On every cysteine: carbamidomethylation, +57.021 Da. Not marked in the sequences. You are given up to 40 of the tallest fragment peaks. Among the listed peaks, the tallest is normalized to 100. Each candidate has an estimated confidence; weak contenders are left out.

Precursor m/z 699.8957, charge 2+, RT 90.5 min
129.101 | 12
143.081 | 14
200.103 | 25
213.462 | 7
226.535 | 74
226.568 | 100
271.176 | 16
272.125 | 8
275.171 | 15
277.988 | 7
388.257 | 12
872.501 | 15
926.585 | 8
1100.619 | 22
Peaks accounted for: y3 = 275.17, y4 = 388.26, y8 = 872.50, y10 = 1100.62, b2 = 143.08, b3 = 200.10, y1-H2O = 129.10, int. GVD = 272.13
Peptide matches:
#1 AAGVDIEELIIGAK - probable, 90%
Modifications: none
Chemical formula: C62H107N15O21
Precursor error: +0.2 ppm
Backbone bonds with an ion: 6 of 13
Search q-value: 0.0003
Protein match: Glucose-6-phosphate isomerase (pgi, A0A172T121)

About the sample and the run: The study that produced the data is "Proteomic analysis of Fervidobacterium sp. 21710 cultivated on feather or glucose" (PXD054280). The study asks which enzymes the thermophilic anaerobic bacterium Fervidobacterium sp. 21710 uses to degrade chicken feather keratin. Cells were grown with feather or glucose as sole carbon source, and both the cellular proteome and the exoproteome were analysed by label-free shotgun proteomics and compared between feather and glucose cultures. The sample: organism: Fervidobacterium sp; strain: DSM 21710; genome: CP126500. Protein cleavage by trypsin. Analysis was carried out on Orbitrap Exploris 480.